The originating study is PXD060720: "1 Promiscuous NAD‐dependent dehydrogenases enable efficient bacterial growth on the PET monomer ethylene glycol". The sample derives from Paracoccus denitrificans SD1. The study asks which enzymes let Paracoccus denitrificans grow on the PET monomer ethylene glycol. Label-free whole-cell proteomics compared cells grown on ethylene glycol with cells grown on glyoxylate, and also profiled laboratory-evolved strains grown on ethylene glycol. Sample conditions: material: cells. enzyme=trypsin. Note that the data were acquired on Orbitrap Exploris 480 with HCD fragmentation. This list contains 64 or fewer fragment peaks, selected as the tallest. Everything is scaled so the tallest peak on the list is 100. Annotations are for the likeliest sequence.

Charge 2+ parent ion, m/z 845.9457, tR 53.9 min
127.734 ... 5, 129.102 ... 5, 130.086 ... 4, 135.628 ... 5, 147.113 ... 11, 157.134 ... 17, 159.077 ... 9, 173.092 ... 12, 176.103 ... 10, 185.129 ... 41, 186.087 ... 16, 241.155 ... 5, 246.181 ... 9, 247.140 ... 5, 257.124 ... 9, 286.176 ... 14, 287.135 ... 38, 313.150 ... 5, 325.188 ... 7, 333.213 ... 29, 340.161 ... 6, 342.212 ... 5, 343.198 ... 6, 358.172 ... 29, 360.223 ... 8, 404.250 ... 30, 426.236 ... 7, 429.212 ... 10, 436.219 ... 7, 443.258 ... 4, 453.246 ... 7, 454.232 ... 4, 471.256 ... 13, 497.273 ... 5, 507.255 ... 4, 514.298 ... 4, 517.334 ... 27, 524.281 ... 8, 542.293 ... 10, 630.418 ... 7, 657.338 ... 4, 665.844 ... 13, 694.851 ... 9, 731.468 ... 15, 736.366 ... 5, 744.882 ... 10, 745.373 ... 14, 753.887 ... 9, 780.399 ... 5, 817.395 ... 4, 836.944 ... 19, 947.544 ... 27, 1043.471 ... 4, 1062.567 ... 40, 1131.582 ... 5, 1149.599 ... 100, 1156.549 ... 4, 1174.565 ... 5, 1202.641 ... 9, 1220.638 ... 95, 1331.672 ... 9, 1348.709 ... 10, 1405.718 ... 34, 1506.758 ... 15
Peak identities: 147.113 is y1 +K, 246.181 is y2 +V, 333.213 is y3 +S, 404.250 is y4 +A, 517.334 is y5 +L, 630.418 is y6 +I, 731.468 is y7 +T, 947.544 is y9 +TD, 1062.567 is y10 +D, 1149.599 is y11 +S, 1220.638 is y12 +A, 1405.718 is y14 +GQ, 1506.758 is y15 +T, 753.887 is y15²⁺, 185.129 is b2 +IA, 286.176 is b3 +T, 343.198 is b4 +G, 471.256 is b5 +Q, 542.293 is b6 +A, 1174.565 is b12, 129.102 is y1-H2O, 130.086 is y1-NH3, 1131.582 is y11-H2O, 1331.672 is y13-NH3, 665.844 is y13-H2O²⁺, 694.851 is y14-NH3²⁺, 744.882 is y15-H2O²⁺, 745.373 is y15-NH3²⁺, 780.399 is y16-H2O²⁺, 325.188 is b4-H2O, 453.246 is b5-H2O, 454.232 is b5-NH3, 524.281 is b6-H2O, 1043.471 is b11-H2O, 1156.549 is b12-H2O, 157.134 is a2, 443.258 is a5, 514.298 is a6, 836.944 is parent-H2O²⁺, 159.077 is int TG, 173.092 is int AT, 186.087 is int GQ, 257.124 is int GQA, 287.135 is int TGQ, 358.172 is int ATGQ
Best hit: IATGQASDTDTILASVK
How sure: firm
Modifications: none
Calculated mass: 1689.8785 Da
Precursor mass error: -1.0 ppm
Bonds covered: 14 of 16
Precursor neutral mass: 1689.877 Da
Order not shown by the fragments: I1-A2, T9-D10